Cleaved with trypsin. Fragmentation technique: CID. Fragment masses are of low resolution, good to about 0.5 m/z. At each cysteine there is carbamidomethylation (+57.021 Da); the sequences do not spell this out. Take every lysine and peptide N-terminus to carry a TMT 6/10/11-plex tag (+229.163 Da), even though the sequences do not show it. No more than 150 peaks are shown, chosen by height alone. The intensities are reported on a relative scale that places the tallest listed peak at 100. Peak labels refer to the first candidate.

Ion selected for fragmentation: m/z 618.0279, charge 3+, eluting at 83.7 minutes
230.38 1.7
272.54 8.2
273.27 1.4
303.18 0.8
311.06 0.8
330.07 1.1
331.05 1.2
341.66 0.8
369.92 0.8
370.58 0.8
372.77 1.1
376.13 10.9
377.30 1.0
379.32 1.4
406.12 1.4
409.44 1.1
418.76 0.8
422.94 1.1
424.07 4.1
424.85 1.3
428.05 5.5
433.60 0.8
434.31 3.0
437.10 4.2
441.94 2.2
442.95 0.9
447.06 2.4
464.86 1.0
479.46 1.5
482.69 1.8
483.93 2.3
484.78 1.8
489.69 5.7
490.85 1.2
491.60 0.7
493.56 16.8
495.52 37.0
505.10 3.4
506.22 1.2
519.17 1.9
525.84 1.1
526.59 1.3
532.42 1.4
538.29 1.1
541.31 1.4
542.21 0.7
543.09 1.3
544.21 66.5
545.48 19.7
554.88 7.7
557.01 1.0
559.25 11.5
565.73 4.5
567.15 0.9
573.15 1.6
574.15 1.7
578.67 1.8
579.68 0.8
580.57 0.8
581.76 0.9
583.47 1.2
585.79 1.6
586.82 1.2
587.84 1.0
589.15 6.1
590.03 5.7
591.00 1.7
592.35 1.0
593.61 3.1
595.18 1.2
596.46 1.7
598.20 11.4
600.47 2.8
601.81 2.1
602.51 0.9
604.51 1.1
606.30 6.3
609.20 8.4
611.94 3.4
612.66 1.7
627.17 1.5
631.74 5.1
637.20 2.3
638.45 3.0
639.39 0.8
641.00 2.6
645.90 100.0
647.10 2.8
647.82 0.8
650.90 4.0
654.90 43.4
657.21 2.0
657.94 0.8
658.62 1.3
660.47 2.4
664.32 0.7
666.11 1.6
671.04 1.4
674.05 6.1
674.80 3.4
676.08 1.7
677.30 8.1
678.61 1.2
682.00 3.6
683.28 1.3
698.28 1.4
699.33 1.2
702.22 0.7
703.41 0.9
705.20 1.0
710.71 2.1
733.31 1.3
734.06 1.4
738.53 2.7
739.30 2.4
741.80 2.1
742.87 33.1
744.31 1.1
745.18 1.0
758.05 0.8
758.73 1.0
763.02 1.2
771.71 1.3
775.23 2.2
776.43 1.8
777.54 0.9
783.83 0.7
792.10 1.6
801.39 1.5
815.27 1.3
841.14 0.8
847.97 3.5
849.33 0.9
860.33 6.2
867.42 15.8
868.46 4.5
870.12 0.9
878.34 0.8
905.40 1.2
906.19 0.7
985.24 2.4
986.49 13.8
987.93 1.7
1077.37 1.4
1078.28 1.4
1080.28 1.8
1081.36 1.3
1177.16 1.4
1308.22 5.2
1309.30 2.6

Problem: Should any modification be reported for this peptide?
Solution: No modification to report.

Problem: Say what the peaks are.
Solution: 376.13 y1 | 447.06 y2 | 544.21 y3 | 272.54 y3++ | 657.21 y4 | 493.56 y8++ | 867.42 b7 | 434.31 b7++ | 554.88 b10++ | 598.20 b11++ | 654.90 b12++ | 545.48 b10-H2O++ | 645.90 b12-H2O++ | 377.30 y1 M+1 | 868.46 b7 M+1

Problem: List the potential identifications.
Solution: GPQGLGQPSGSLPAK, probability 0.99

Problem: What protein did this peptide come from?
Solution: Protein bassoon (Bsn, O88737, Mus musculus), residues 556 to 570.